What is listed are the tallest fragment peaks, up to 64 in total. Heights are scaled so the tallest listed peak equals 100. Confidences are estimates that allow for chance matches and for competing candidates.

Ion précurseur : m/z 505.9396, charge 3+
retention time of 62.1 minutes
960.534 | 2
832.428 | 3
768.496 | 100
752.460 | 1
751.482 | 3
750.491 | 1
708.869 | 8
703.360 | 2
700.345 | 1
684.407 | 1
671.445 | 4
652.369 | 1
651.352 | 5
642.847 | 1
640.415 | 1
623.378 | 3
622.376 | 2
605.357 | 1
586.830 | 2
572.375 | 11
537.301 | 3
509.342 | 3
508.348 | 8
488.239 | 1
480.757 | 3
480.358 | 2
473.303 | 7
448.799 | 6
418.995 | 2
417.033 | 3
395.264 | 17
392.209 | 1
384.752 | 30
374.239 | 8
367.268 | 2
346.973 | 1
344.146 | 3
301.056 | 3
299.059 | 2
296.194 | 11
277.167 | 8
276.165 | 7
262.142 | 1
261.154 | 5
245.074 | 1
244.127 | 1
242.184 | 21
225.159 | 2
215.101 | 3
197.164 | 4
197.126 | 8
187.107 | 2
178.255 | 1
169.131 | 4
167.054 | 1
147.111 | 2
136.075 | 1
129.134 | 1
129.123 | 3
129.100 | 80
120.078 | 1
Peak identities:
m/z 703.36: y6
m/z 832.43: y7 +E
m/z 480.76: y8 2+ +K
m/z 537.30: y9 2+ +I
m/z 586.83: y10 2+ +V
m/z 651.35: y11 2+ +E
m/z 708.87: y12 2+ +D
m/z 215.10: b2 +VD
m/z 344.15: b3 +E
m/z 642.85: y11-NH3 2+
m/z 700.35: y12-NH3 2+
m/z 187.11: a2
Best candidate: VDEVIKEAEEAKR
Certainty: 90%
Modified residues: none
Molecular formula: C64H110N18O24
Calculated mass: 1514.7940 Da
Mass error: +1.9 ppm
Bonds covered: 7 of 12
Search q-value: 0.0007
Measured neutral mass: 1514.797 Da
Order not fixed by the main ion series: A8-R13

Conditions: The sample: organism: Saccharomyces cerevisiae. Digestion of the proteins employed trypsin. Fragmentation technique: HCD.